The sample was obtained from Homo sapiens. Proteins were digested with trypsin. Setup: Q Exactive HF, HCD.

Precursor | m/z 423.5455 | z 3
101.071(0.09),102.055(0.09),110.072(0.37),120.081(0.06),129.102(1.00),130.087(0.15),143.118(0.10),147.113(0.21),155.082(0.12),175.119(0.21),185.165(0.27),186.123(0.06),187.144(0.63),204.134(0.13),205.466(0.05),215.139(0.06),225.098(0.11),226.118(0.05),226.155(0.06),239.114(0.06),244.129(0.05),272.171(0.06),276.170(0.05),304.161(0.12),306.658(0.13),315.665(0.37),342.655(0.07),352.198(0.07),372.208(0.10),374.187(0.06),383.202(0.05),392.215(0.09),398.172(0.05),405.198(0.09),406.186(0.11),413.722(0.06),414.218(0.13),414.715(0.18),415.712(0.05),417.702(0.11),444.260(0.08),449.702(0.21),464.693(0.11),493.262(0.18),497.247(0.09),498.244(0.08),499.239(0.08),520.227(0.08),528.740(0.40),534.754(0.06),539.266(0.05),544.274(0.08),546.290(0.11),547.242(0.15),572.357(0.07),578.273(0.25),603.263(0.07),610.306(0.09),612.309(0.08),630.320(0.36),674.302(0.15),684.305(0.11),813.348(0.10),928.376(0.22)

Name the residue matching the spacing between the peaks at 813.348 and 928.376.
With a residue mass of 115.027, aspartate (D) matches the gap of 115.028.

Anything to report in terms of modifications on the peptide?
No, there is none to report.

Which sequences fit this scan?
{"IVKDEHNEER": "firm, 99%"}

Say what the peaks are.
102.055,imm. E
110.072,imm. H
175.119,y1
185.165,a2
304.161,y2
342.655,y5^2
398.172,y6-H2O^2
464.693,y7^2
520.227,y8-NH3^2
528.740,y8^2
547.242,y4
578.273,y9^2
684.305,y5
813.348,y6
928.376,y7

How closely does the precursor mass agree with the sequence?
The mass error is -0.8 ppm, as the calculated m/z is 423.5458.

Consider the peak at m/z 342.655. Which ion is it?
m/z 342.655 is due to y5^2, that is, the last 5 residues (HNEER), charge 2+.